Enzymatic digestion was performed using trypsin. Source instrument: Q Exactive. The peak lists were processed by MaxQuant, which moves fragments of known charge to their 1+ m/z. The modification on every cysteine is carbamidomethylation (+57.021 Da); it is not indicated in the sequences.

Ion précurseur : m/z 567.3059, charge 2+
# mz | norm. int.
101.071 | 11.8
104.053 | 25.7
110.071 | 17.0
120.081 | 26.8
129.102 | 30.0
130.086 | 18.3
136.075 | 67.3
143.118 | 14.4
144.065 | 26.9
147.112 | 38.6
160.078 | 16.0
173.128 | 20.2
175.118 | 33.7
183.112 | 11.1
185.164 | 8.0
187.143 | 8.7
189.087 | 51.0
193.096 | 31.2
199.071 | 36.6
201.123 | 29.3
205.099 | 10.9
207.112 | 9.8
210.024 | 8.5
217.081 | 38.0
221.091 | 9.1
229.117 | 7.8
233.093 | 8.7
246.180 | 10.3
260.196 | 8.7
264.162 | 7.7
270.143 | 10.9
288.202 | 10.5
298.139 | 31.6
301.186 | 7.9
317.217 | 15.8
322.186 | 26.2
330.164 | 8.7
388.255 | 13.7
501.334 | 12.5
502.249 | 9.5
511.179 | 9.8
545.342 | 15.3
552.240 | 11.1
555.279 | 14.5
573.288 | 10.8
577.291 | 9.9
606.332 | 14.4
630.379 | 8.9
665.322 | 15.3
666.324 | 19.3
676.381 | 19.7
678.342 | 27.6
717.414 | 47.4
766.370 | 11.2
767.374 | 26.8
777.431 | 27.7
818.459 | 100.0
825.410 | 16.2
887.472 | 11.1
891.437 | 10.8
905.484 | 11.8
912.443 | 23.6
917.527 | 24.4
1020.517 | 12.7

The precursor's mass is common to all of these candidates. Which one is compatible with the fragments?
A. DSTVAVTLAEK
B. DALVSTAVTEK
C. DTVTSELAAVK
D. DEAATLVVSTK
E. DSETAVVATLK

The peptide is DTVTSELAAVK (C). Ion matches (b and y): 2 for A, 1 for B, 10 for C, 1 for D and 2 for E.

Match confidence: high
Marked peaks:
- 129.10: y1-H2O
- 130.09: y1-NH3
- 147.11: y1
- 189.09: a2
- 199.07: b2-H2O
- 217.08: b2
- 246.18: y2
- 298.14: b3-H2O
- 317.22: y3
- 330.16: int SEL
- 388.26: y4
- 501.33: y5
- 630.38: y6
- 717.41: y7
- 818.46: y8
- 917.53: y9